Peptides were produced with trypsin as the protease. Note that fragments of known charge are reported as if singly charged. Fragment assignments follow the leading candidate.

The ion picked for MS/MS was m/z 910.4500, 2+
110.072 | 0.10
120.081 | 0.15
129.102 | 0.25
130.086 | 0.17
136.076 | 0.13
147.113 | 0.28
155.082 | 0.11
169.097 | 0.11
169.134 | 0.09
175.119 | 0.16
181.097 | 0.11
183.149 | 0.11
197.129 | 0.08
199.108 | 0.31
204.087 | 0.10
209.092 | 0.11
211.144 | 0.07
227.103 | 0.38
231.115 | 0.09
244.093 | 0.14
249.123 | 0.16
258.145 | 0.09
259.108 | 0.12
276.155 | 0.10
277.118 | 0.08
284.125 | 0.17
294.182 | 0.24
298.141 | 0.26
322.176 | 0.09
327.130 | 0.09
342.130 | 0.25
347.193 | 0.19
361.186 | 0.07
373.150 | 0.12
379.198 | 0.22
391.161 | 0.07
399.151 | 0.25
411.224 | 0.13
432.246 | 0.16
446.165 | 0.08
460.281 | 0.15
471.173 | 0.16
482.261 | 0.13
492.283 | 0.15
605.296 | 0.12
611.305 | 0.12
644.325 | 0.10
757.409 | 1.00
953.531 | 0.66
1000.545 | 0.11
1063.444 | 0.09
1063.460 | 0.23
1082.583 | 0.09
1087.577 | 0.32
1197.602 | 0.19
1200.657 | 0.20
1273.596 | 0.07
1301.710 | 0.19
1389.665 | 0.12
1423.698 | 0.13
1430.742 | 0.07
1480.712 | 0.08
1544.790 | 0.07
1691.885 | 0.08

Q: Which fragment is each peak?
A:
y1 +K 147.11
y2 +E 276.16
y3 +A 347.19
y4 +L 460.28
y7 +PAE 757.41
y9 +PV 953.53
y10 +E 1082.58
y11 +D 1197.60
y13 +PE 1423.70
y14 +G 1480.71
b2 +EP 227.10
y1-H2O 129.10
y1-NH3 130.09
y2-H2O 258.15
b2-H2O 209.09
b3-H2O 322.18
b4-H2O 379.20
b6-H2O 605.30
a2 199.11
int(GP) 155.08
int(PA) 169.10
int(PV-CO) 169.13
int(PL-CO) 183.15
int(PV) 197.13
int(PL) 211.14
int(GPE) 284.13
int(PVP) 294.18
int(PAE) 298.14
int(PED) 342.13
int(GPED) 399.15
int(PAEL) 411.22
int(PEDE) 471.17
int(PAELA) 482.26
int(PAELAE) 611.31

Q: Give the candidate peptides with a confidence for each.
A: EPLGPEDEPVPAELAEK (confidence 99%)